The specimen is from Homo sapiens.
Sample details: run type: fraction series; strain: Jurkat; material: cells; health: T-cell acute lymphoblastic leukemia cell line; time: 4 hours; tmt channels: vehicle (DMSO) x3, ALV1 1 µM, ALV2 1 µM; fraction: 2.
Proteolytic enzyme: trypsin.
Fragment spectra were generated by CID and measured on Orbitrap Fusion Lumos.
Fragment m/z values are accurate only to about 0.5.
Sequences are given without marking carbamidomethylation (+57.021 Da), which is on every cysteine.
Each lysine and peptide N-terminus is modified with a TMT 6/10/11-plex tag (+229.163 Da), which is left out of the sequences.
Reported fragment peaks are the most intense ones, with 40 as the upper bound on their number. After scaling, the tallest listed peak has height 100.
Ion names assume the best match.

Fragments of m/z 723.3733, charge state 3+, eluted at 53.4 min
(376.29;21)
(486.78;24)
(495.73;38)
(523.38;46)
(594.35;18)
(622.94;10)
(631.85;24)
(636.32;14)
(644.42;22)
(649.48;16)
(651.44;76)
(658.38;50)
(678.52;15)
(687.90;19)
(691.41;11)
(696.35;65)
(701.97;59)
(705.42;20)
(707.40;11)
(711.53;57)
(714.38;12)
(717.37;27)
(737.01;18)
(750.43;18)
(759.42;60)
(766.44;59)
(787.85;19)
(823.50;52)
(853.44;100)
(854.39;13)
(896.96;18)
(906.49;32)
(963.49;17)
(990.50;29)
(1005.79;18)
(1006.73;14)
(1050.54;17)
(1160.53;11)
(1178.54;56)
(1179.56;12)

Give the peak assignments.
376.29 (y1), 523.38 (y2), 594.35 (y3), 651.44 (y4), 766.44 (y5), 853.44 (y6), 990.50 (y7), 495.73 (y7++), 631.85 (y10++), 737.01 (y12++), 696.35 (b4), 906.49 (b6), 963.49 (b7), 1050.54 (b8), 1178.54 (b9), 658.38 (b10++), 701.97 (b11++), 759.42 (b12++), 787.85 (b13++), 823.50 (b14++), 896.96 (b15++), 622.94 (y10-H2O++), 649.48 (b10-H2O++), 750.43 (b12-H2O++), 717.37 (precursor-H2O+++), 854.39 (y6 13C), 1179.56 (b9 13C)

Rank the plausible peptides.
DTSYPLGSQHSDGAFK
Posterior probability: 0.99
Could also be: none